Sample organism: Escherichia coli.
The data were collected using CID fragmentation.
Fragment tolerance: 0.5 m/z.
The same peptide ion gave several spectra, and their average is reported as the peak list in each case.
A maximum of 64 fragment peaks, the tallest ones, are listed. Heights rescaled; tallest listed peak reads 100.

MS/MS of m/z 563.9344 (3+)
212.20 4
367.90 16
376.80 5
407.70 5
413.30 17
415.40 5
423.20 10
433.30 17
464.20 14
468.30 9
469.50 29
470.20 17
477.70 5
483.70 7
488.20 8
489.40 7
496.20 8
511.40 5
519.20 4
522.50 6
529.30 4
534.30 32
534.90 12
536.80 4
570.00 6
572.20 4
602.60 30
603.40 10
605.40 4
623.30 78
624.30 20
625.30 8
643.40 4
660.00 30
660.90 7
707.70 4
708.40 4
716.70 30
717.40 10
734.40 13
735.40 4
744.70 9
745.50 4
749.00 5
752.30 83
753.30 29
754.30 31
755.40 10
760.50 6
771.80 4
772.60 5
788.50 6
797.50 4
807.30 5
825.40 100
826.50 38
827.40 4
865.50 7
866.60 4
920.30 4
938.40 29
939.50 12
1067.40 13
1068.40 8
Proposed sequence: LPDAVEEAIEAEM[Oxidation]EK
Estimated confidence: 0.99
Could also be: none close
Modifications: oxidation on M13
Chemical formula: C71H116N16O29S
Stretches of unproven order: L1-V5, A11-E12, M13-K15
Peak labels: 212.20: y3^2+, 376.80: y6^2+, 413.30: b8^2+, 423.20: y3, 433.30: y7^2+, 468.30: a5, 470.20: b9^2+, 496.20: b5, 534.30: b10^2+, 623.30: y5, 624.30: y5 isotope, 752.30: y6, 753.30: y6 isotope, 754.30: b7, 755.40: b7 isotope, 825.40: b8, 826.50: b8 isotope, 865.50: y7, 866.60: y7 isotope, 938.40: b9, 939.50: b9 isotope, 1067.40: b10, 1068.40: b10 isotope